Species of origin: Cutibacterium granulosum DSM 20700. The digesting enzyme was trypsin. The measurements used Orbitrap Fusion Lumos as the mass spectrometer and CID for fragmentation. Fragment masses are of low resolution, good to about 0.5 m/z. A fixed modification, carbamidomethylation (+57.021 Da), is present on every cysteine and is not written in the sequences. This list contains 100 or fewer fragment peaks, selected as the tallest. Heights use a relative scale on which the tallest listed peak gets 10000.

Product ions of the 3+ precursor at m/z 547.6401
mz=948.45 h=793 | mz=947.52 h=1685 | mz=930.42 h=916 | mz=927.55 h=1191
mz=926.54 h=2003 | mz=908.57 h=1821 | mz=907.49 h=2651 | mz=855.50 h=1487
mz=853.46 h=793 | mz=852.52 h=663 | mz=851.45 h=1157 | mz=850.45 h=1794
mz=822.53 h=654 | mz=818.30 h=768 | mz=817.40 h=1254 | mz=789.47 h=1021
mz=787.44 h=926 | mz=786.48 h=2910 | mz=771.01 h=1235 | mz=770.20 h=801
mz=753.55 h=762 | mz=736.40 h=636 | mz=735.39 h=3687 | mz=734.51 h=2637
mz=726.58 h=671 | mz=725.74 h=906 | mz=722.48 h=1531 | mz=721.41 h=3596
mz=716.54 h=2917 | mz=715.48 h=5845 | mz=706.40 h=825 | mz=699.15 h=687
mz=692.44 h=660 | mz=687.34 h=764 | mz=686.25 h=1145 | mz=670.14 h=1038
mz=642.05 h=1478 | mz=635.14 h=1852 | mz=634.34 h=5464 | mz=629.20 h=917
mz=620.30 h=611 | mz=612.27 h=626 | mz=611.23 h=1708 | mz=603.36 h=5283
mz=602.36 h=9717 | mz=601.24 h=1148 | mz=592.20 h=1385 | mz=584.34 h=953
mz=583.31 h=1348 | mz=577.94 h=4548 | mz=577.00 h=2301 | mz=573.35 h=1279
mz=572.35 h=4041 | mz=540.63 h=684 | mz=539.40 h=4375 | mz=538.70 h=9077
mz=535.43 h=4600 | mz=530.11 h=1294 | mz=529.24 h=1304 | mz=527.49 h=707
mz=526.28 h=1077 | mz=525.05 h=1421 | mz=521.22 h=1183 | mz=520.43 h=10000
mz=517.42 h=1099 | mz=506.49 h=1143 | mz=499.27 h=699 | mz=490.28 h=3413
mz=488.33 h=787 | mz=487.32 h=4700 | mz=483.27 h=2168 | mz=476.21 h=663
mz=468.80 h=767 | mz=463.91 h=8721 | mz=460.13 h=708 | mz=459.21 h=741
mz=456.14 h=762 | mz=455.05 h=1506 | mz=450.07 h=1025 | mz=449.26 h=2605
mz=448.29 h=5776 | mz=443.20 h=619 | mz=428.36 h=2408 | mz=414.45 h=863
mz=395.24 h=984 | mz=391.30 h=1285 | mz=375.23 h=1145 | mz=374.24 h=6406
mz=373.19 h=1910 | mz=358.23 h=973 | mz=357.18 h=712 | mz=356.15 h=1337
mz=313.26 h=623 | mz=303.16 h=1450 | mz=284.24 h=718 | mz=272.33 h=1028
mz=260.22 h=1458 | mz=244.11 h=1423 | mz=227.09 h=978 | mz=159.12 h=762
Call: AHLHLPWALDLAQR - 99%
Modifications: none
Formula: C76H117N23O18
Theoretical neutral mass: 1639.8947 Da
Share of listed intensity explained: 43%
Backbone bonds with an ion: 8 of 13
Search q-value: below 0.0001
Neutral mass: 1639.898 Da
Residues the ladder does not order: A1-H4, P6-W7, Q13-R14
Assigned peaks:
* 520.43 = b9(2+)
* 602.36 = y5
* 463.91 = b8(2+)
* 374.24 = y3
* 715.48 = y6
* 634.34 = b11(2+)
* 487.32 = y4
* 535.43 = y9(2+)
* 577.94 = b10(2+)
* 572.35 = b5
* 716.54 = y6 13C
* 786.48 = y7
* 428.36 = b7(2+)
* 926.54 = b8
* 855.50 = b7
* 303.16 = y2
* 573.35 = b5 13C
* 927.55 = b8 13C
* 375.23 = y3 13C
* 670.14 = b12(2+)
* 787.44 = y7 13C
* 488.33 = y4 13C
* 159.12 = imm(W)
* 459.21 = b4